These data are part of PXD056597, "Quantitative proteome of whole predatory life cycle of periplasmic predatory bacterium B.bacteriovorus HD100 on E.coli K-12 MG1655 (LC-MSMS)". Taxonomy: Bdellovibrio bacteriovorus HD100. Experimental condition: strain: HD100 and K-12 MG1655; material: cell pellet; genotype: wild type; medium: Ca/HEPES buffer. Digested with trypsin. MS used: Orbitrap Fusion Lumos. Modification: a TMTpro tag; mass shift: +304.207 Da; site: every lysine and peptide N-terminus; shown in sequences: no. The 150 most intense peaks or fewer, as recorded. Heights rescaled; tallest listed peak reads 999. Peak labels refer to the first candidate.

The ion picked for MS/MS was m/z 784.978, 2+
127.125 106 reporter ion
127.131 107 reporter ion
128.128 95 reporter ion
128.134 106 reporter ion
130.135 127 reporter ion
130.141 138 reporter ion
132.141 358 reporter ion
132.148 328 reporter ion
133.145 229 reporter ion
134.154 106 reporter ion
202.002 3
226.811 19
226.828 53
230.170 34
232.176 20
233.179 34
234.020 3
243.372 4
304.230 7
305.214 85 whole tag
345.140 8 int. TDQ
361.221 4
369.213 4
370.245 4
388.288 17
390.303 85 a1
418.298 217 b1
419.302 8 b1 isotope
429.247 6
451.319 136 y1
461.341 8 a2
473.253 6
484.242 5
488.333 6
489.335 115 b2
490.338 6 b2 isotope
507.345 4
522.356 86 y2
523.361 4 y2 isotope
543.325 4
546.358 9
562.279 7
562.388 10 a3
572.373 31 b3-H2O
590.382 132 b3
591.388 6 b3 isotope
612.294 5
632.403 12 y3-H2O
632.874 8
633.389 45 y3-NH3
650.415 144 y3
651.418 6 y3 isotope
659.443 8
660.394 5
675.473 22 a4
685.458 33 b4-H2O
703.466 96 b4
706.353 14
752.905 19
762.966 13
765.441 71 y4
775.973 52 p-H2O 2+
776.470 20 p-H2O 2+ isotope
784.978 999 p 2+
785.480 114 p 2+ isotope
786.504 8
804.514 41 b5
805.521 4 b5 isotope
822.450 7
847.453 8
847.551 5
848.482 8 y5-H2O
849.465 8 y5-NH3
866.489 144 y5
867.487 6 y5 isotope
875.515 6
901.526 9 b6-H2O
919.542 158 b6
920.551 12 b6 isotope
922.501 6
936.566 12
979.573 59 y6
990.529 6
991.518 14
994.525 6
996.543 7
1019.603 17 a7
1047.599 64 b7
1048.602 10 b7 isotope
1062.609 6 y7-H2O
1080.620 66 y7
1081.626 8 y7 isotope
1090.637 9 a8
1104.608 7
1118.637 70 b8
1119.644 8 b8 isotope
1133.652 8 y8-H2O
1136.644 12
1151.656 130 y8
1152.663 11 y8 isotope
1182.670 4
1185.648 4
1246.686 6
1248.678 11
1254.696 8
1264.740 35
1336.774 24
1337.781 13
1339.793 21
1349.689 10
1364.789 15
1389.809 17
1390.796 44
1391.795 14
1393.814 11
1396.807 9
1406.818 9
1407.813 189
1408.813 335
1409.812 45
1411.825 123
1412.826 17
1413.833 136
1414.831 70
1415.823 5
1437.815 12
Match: IATITDQAK
Reliability: confident
Elemental formula: C57[13C]14H123N13[15N]4O21
Calculated mass: 1567.9431 Da
Backbone bonds with an ion: 8 of 8
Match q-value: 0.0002
Neutral mass: 1567.941 Da
Order taken from the database: none